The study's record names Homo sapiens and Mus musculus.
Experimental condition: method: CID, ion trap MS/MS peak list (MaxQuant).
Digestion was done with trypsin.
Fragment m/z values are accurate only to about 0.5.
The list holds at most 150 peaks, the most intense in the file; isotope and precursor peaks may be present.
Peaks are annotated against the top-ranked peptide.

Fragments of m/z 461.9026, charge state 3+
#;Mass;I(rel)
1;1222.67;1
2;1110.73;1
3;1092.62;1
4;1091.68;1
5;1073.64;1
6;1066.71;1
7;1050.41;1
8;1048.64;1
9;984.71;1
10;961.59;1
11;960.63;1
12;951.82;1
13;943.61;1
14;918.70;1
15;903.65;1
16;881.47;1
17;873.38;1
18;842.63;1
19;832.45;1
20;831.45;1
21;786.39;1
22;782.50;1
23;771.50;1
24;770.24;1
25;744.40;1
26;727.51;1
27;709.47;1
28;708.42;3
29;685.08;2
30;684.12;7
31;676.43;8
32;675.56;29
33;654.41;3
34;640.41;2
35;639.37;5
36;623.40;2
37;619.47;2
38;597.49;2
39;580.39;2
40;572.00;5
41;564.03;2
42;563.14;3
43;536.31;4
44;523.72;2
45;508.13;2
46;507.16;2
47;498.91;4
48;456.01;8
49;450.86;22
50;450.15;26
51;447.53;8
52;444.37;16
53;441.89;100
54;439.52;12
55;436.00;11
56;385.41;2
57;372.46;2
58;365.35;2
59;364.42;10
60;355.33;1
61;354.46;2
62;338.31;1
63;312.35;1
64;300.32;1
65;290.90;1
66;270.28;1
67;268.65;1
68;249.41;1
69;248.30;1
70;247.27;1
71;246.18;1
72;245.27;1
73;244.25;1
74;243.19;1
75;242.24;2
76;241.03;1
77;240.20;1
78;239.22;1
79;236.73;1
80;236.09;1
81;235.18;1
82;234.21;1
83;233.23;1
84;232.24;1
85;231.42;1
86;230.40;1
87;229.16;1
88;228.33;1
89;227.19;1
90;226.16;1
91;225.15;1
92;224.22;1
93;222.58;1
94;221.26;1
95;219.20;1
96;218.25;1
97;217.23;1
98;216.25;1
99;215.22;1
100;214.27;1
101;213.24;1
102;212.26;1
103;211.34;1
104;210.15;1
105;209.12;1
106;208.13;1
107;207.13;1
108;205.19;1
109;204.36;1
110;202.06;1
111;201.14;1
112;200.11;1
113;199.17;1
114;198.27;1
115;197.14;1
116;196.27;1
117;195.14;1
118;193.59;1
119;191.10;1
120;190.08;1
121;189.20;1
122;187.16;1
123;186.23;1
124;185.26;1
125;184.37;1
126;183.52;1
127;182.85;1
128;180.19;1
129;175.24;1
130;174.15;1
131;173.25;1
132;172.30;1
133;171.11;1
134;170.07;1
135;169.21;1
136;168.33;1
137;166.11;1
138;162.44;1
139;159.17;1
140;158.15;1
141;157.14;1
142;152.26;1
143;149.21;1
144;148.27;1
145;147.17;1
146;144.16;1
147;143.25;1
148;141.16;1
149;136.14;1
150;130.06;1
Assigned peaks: {"242.24": "b2", "456.01": "precursor-H2O(3+)", "536.31": "y4", "572.00": "y9(2+)", "623.40": "y5"}
Suggested sequence: QLEKDFSSMK(carb)K
Estimated confidence: very low
Other candidates: QLEK(carb)DFSSMKK, very low
Localization is not certain.
Observed mass: 1382.686 Da